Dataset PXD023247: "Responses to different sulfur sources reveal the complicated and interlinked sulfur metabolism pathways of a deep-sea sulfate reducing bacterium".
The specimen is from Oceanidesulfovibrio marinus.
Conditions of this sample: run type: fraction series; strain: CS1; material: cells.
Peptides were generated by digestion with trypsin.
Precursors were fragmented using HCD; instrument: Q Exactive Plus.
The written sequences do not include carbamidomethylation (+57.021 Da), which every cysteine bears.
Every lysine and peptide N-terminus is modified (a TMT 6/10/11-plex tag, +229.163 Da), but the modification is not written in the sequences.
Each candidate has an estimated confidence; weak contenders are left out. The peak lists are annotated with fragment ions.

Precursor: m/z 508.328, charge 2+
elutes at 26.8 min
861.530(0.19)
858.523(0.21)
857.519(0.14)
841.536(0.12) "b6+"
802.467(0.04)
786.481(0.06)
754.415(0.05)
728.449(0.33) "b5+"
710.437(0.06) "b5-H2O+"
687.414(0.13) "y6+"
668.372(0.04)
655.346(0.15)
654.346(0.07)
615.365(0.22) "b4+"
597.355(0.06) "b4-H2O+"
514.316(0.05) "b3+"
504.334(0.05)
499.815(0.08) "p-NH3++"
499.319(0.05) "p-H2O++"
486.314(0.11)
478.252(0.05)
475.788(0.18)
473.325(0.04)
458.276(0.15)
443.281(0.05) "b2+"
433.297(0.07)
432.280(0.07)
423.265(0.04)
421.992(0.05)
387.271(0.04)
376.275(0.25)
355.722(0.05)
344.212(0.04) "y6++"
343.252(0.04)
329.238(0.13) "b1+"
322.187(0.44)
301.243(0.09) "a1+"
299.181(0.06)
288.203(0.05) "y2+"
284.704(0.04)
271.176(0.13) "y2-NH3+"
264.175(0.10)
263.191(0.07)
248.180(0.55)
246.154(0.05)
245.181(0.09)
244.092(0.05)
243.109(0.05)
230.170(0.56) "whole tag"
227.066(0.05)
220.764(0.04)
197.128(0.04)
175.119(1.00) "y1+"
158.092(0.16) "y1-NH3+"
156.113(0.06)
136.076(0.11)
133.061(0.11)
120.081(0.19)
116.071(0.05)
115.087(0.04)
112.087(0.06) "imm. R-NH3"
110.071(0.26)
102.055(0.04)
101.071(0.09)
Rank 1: VNATLIR - 99%
Modified residues: only the fixed ones | Calculated monoisotopic mass: 1014.6389 Da | Explained intensity: 42% | From protein: Phosphoenolpyruvate synthase (DQK91_06945, A0A6P1ZK04) | Organism: Oceanidesulfovibrio marinus | Observed mass: 1014.641 Da | Order not shown by the fragments: none